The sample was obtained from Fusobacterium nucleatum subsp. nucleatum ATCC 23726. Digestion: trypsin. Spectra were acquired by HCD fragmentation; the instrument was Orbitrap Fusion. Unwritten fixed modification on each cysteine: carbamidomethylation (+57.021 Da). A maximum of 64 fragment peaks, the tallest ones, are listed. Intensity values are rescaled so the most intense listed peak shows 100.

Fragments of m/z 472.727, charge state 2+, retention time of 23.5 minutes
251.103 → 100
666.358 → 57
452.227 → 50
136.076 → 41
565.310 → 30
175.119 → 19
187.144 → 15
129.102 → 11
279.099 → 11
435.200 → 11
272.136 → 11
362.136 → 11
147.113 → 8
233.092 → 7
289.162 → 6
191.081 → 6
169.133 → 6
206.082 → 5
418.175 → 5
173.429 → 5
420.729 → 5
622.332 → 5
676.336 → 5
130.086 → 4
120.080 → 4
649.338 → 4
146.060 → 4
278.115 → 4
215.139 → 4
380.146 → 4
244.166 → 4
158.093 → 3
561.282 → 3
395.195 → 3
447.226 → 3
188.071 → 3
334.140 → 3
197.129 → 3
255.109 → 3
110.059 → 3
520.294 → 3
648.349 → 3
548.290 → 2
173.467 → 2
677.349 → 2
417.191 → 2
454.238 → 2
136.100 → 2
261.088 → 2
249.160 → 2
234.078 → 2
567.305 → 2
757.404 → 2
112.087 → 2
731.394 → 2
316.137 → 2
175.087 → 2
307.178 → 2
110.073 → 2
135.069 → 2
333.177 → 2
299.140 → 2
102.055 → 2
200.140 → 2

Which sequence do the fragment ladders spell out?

Given a precursor m/z of 472.727 and a charge of 2+, the neutral mass equals 943.439 Da.

The y series is read from the C-terminus and starts from water plus a proton (19.018):
y1 175.119: +156.101 = R
y2 289.162: +114.043 = N
y3 452.227: +163.065 = Y
y4 565.310: +113.083 = L/I
y5 666.358: +101.048 = T
Going from the last y ion to the whole peptide (MH+): 278.09 = a mass that would fit D + Y, or M + M(+15.99)

Take a proton (1.007) as the start and read the b series from the N-terminus:
b2 279.099: +278.092 = a mass that would fit D + Y, or F + M, or M + M(+15.99)
b3 380.146: +101.047 = T

The steps fix [278.092 Da]TLYNR, where a mass stands for residues that they leave open. Any L could be I.

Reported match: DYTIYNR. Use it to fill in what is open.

278.092 Da is DY, whose residues add up to 278.090.
Its calculated mass is 943.440 Da, and the precursor gives 943.439.

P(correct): 99%
Labelled peaks:
ion	m/z
immonium R-NH3	112.087
immonium Y	136.076
y1-NH3	158.093
y1	175.119
internal-TI-CO	187.144
internal-TI-H2O	197.129
internal-TI	215.139
a2	251.103
b2-H2O	261.088
y2-NH3	272.136
internal-YN	278.115
b2	279.099
y2	289.162
b3-H2O	362.136
b3	380.146
y3-NH3	435.200
y3	452.227
y4-NH3	548.290
y4	565.310
y5-H2O	648.349
y5-NH3	649.338
y5	666.358